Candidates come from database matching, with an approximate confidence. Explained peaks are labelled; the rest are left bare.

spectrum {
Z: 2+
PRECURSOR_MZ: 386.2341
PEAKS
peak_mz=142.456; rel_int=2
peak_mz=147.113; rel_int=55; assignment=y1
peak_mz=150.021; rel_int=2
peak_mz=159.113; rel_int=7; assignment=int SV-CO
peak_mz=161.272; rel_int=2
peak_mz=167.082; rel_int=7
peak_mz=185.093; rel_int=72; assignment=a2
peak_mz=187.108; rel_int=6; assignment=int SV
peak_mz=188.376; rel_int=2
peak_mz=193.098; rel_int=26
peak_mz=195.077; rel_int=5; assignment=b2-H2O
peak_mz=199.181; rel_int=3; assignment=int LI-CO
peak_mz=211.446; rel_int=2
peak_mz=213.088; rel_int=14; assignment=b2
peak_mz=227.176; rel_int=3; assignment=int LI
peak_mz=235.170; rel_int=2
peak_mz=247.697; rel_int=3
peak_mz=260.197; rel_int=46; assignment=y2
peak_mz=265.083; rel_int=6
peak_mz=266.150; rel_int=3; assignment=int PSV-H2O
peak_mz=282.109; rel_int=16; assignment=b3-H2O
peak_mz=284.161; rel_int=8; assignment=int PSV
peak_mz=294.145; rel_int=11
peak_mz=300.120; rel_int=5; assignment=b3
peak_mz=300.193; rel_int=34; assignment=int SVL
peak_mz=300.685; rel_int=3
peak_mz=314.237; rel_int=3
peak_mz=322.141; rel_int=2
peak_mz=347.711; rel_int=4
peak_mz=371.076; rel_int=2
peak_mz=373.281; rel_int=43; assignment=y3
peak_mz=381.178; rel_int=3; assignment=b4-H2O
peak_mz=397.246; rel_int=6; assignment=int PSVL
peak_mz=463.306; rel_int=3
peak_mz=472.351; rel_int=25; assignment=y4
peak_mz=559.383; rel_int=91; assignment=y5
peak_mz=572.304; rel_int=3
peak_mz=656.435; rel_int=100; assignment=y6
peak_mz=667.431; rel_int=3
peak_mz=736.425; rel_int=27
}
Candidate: DPSVLIK (confidence 0.99)
Chemical formula: C35H62N8O11 | Calculated mass: 770.4538 Da | Explained intensity: 83% | Backbone bonds with an ion: 6 of 6 | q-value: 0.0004 | Taxon: Mus musculus | Precursor neutral mass: 770.454 Da | Order not shown by the fragments: none

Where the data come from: The sample comes from Mus musculus. Sample details: material: RNA pull-down eluate from differentiated neuronal cell lysate; extract: desthiobiotinylated RNA affinity purification. Proteins were digested with trypsin. The mass spectrometer was Q Exactive HF. The peak lists were processed by MaxQuant, which moves fragments of known charge to their 1+ m/z.